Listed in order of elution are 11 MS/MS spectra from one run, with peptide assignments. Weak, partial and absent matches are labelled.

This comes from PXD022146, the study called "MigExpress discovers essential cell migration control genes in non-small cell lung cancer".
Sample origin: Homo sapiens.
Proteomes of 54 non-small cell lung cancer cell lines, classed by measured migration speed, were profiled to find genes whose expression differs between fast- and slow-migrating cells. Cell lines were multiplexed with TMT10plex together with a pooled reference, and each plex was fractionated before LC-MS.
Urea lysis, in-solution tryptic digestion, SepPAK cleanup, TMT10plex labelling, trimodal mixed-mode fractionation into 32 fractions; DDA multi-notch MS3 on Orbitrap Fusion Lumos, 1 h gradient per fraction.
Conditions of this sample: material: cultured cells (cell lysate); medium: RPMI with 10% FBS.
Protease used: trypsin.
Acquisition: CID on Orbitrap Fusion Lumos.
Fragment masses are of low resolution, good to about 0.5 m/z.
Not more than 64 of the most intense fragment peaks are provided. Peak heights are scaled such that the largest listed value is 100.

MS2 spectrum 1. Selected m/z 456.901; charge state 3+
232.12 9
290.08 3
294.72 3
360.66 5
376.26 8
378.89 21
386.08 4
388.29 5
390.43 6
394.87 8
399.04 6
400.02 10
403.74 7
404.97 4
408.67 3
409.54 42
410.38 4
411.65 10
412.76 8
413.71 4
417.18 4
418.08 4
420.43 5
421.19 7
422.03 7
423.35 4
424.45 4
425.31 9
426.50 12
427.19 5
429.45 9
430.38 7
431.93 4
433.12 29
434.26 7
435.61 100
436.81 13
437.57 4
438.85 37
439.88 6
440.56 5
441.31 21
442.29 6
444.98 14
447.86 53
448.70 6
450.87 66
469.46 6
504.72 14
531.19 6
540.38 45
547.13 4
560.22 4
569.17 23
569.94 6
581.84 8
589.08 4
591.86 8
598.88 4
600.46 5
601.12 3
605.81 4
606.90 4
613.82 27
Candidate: no reliable match
Observed mass: 1367.681 Da

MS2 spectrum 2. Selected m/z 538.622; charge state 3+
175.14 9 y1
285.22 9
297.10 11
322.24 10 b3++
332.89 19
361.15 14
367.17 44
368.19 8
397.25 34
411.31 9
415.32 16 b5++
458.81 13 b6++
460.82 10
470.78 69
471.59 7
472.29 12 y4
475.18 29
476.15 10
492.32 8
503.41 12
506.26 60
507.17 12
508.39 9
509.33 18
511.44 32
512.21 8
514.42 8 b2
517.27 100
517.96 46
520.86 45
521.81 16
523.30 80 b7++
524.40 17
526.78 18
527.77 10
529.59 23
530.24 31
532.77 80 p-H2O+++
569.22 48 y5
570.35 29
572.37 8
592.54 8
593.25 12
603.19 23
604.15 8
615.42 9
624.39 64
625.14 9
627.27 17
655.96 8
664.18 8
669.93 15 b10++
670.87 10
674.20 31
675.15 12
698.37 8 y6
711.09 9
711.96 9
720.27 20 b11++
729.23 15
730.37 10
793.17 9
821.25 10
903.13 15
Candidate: (tmt)-RQEGESEPPVTR, almost certain, 98%
Observed mass: 1612.844 Da

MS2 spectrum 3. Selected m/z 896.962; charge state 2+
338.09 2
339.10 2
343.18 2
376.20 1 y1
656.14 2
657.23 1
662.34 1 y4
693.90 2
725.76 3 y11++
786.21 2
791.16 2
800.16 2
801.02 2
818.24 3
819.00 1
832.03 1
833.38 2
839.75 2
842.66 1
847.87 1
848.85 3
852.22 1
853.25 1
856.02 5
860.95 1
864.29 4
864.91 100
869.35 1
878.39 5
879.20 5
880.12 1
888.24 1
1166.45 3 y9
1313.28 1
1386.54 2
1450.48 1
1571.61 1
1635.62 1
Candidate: (tmt)-IHM(ox)GSC(cam)AENTAK(tmt), highly likely, 90%
Observed mass: 1791.909 Da

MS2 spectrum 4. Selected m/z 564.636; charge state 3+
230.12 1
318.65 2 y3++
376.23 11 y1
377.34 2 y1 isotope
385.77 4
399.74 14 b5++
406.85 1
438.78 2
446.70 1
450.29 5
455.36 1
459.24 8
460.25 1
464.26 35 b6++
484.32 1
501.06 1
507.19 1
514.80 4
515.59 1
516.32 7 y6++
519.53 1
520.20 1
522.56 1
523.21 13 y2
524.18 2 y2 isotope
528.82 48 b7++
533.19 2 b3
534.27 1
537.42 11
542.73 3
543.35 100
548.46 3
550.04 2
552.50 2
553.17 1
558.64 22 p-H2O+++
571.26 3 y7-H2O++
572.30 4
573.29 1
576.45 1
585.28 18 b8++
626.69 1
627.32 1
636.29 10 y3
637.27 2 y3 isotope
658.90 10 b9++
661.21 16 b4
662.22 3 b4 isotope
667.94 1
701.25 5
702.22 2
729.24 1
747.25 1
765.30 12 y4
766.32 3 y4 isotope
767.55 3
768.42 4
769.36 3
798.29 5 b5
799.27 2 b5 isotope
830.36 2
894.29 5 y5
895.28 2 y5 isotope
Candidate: (tmt)-TMAQHEELM(ox)K(tmt), almost certain, 99%
Observed mass: 1690.886 Da

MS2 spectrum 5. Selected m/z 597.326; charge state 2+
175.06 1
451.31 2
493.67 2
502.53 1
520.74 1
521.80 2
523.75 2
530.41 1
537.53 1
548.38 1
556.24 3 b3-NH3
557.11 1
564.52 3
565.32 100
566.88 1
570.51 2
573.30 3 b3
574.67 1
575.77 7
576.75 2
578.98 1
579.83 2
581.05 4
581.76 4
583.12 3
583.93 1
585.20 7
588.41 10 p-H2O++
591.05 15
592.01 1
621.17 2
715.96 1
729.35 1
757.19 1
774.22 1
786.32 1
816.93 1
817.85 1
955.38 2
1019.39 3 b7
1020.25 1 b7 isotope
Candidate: (tmt)-TIEALM(ox)DR, about even, 60%
Observed mass: 1192.637 Da

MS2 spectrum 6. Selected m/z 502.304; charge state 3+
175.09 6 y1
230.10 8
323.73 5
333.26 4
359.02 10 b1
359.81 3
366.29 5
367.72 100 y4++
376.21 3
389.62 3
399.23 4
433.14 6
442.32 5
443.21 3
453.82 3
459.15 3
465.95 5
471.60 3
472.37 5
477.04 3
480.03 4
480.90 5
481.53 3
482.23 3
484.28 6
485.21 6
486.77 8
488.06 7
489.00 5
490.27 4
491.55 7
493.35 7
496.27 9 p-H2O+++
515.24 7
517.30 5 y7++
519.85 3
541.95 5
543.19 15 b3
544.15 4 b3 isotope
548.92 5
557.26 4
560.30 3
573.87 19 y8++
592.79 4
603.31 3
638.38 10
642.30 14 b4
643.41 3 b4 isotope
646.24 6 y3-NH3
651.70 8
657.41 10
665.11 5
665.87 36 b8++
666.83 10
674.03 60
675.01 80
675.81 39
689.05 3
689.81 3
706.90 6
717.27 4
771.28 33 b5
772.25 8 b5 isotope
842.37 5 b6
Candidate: (tmt)-ELAVEAMK(tmt)R, almost certain, 99%
Observed mass: 1503.890 Da

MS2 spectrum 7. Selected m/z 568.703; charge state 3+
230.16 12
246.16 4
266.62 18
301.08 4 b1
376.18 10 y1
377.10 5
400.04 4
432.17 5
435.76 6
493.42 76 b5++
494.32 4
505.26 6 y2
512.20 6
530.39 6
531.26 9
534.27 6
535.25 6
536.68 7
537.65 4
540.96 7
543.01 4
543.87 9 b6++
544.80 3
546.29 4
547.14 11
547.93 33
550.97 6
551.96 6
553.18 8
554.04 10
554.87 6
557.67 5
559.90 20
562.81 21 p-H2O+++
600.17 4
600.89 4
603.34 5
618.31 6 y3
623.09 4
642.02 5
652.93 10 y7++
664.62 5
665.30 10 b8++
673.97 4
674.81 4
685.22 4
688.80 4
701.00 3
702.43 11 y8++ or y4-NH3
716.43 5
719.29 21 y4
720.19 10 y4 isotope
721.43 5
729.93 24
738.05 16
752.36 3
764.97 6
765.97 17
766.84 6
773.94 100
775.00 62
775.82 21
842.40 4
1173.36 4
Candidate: (tmt)-AVLK(tmt)DTLEK(tmt), highly likely, 90%
Observed mass: 1703.087 Da

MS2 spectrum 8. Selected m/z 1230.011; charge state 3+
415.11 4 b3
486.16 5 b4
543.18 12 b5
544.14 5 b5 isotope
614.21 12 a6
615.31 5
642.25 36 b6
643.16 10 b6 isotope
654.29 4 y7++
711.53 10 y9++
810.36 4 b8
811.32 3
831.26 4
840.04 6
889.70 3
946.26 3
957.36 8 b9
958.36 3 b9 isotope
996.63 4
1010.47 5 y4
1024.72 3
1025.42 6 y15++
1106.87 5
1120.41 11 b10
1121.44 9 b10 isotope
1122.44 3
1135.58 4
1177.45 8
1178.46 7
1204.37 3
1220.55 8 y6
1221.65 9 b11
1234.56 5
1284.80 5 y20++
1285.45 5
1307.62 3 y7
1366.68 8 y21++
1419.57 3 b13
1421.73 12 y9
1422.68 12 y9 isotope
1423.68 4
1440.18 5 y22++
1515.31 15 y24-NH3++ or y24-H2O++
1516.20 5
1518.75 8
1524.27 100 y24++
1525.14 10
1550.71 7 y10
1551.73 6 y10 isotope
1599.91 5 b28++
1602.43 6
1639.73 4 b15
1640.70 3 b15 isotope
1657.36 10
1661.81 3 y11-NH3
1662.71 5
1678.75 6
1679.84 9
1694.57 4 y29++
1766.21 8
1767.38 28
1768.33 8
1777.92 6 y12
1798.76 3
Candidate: (tmt)-AGGAGVPAFYTPTGYGTLVQEGGSPIK(tmt)YNK(tmt), almost certain, 99%
Observed mass: 3687.011 Da

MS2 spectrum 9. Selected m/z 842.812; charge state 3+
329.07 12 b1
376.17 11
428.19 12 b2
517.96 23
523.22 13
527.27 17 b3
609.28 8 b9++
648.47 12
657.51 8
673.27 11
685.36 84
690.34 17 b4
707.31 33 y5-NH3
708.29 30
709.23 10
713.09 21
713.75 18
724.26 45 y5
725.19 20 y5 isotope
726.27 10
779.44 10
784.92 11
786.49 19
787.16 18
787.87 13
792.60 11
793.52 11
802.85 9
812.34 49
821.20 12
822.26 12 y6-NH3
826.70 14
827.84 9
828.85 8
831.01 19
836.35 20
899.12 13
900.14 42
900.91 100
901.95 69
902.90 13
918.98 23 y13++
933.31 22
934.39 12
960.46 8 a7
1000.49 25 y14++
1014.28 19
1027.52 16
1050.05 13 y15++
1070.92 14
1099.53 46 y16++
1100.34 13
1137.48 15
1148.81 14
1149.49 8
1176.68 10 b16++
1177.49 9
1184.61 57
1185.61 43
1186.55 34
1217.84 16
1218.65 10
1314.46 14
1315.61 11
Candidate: (tmt)-VVVYPSNQTLK(tmt)DYLSWR, almost certain, 99%
Observed mass: 2525.414 Da

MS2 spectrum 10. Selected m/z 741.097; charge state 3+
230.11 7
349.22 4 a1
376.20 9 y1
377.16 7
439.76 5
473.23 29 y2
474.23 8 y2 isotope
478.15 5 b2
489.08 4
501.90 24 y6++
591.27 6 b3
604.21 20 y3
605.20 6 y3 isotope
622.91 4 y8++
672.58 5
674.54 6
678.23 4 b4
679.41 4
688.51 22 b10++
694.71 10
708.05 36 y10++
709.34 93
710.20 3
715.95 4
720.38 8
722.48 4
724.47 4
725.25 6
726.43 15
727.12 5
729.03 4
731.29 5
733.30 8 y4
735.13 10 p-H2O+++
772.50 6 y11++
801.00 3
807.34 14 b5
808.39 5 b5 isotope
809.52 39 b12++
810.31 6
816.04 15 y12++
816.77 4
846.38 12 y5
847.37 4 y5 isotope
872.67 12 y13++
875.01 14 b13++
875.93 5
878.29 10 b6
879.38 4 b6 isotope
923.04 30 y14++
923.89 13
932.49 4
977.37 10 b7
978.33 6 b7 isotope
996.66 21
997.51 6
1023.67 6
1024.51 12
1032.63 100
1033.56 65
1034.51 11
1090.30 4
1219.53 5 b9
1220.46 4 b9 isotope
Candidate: (tmt)-FTISEAVLERLEMPK(tmt), almost certain, 99%
Observed mass: 2220.269 Da

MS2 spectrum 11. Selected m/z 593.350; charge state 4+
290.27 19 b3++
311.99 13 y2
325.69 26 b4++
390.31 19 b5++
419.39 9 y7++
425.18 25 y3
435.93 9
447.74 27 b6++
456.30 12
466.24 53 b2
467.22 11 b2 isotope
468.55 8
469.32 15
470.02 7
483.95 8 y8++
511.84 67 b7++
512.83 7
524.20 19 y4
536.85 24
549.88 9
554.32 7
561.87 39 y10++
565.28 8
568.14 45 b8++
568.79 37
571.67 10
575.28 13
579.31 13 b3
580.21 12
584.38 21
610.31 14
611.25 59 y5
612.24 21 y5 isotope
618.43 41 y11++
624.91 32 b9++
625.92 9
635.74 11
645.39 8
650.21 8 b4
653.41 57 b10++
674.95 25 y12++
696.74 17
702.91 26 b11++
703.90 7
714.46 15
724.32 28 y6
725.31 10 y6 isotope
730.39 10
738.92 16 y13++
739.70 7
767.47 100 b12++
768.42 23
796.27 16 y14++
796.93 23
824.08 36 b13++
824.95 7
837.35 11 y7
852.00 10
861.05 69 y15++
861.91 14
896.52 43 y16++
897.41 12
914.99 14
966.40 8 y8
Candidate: (tmt)-VHIAEDQLIGVELLSVLHR, almost certain, 99%
Observed mass: 2369.371 Da